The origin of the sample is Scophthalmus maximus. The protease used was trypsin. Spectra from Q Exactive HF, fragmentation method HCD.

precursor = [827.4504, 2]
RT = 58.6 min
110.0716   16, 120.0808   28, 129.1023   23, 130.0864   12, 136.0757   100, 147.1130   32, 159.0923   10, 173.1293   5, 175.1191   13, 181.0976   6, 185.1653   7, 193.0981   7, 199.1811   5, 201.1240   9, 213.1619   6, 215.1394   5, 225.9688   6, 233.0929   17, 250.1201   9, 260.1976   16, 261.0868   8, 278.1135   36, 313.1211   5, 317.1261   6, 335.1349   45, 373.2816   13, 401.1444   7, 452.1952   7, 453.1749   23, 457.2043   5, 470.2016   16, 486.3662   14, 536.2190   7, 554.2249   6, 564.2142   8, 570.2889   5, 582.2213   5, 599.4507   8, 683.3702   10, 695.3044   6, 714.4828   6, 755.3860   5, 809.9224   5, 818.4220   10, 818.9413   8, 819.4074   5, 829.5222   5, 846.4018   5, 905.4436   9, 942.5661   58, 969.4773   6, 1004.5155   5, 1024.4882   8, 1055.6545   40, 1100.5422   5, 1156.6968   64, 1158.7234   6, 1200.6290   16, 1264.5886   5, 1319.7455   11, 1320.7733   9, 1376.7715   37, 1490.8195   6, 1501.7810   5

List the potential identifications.
YNGYTINNDILLIK
How sure: 99%

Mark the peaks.
y(1)-H2O+ 129.1023
y(1)-NH3+ 130.0864
immonium Y 136.0757
y(1)+ 147.1130
internal TI 215.1394
a(2)+ 250.1201
y(2)+ 260.1976
b(2)-NH3+ 261.0868
b(2)+ 278.1135
b(3)-H2O+ 317.1261
b(3)+ 335.1349
y(3)+ 373.2816
internal INND 457.2043
y(4)+ 486.3662
b(5)-NH3+ 582.2213
y(5)+ 599.4507
b(6)-NH3+ 695.3044
y(6)+ 714.4828
prec-NH3++ 818.9413
y(8)+ 942.5661
y(9)+ 1055.6545
y(10)+ 1156.6968
b(11)-NH3+ 1264.5886
y(11)+ 1319.7455
y(12)+ 1376.7715
y(13)+ 1490.8195

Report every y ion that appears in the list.
y1, y2, y3, y4, y5, y6, y8, y9, y10, y11, y12 and y13.

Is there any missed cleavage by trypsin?
None were missed.

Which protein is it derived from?
chymotrypsin (A0A8D2ZTJ8), residues 1479 to 1492 (other genes whose proteins hold it: 1).

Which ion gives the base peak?
mz=136.0757; ion=immonium Y; description=the immonium ion of tyrosine